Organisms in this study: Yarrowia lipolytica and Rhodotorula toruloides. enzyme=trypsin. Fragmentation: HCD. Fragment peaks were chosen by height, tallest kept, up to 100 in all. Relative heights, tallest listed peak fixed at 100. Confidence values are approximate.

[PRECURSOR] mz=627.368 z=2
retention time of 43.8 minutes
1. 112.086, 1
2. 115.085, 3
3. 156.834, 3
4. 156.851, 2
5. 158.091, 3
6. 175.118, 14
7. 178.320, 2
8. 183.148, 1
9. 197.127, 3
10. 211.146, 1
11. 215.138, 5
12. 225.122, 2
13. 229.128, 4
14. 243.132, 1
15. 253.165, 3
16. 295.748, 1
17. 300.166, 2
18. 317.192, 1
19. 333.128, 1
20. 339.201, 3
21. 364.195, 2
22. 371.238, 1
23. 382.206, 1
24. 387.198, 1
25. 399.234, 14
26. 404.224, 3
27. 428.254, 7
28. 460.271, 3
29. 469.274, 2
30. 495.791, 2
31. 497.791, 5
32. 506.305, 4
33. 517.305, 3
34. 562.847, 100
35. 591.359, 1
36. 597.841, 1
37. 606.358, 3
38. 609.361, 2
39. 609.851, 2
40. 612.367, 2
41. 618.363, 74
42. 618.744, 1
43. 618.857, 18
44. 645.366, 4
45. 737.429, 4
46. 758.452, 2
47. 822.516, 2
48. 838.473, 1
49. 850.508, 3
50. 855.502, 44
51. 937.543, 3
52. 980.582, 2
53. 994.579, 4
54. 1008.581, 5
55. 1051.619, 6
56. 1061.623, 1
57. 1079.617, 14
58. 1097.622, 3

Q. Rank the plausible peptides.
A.
1. ELRPLQISAAR (almost certain)

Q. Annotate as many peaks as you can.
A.
R-NH3 immonium 112.09
y1-NH3 158.09
y1 175.12
a2 215.14
b2-H2O 225.12
y2-NH3 229.13
b2 243.13
y3-NH3 300.17
y3 317.19
int PLQ 339.20
a3 371.24
b3-NH3 382.21
y4-NH3 387.20
b3 399.23
y4 404.22
y8++ 428.25
b8-H2O++ 460.27
b8++ 469.27
b9-H2O++ 495.79
y9-NH3++ 497.79
y9++ 506.31
y5 517.31
y10++ 562.85
b5-H2O 591.36
p-H2O++ 618.36
p-NH3++ 618.86
y6 645.37
b6 737.43
y7 758.45
a7 822.52
y8-NH3 838.47
b7 850.51
y8 855.50
b8 937.54
a9 980.58
y9-NH3 994.58
b9 1008.58
a10 1051.62
b10 1079.62

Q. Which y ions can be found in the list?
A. y1, y3, y4, y5, y6, y7, y8, y9 and y10.

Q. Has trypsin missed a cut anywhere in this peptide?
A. Missed sites: 0.